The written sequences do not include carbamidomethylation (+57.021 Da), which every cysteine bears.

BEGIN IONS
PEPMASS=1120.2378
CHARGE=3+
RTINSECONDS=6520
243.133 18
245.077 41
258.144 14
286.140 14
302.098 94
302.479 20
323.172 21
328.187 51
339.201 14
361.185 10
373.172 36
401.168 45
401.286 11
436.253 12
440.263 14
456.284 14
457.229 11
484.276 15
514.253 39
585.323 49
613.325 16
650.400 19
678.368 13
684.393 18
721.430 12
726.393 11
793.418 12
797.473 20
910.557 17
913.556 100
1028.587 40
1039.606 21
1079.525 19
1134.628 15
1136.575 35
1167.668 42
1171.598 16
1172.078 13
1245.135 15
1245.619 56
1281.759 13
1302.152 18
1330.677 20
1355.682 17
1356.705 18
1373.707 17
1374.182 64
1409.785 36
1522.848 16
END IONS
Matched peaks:
  401.29 y3
  913.56 y7
  1028.59 y8
  1079.53 y19^2
  1171.60 y21^2
  1245.14 y22^2
  1373.71 y25^2
  328.19 b3
  457.23 b4
  514.25 b5
  613.33 b6
  585.32 a6
  258.14 internal SGL
  286.14 internal EGV
  302.10 internal DEG
  373.17 internal EGVS
  401.17 internal VDEG
First choice: LVDEGVSGLFALGSTGETAYFTDDQRVELLR - fairly confident, 90%
Molecular formula: C148H232N38O51 | Calculated monoisotopic mass: 3357.6729 Da | Precursor error: +5.6 ppm | Share of listed intensity explained: 46% | Backbone bonds with an ion: 10 of 30 | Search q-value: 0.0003 | Protein match: Dihydrodipicolinate synthase family protein (MLI01_02780, A0A4Y4B659) | Residues the ladder does not order: L1-D3, S7-L9, A11-L12, G13-D23, Q25-E28, L29-R31

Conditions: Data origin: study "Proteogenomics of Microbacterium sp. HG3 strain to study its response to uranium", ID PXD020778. The sample is from Microbacterium sp. Sample conditions: strain: HG3. The protein sample was treated with trypsin for digestion. Measurements were performed with Q Exactive HF as the instrument.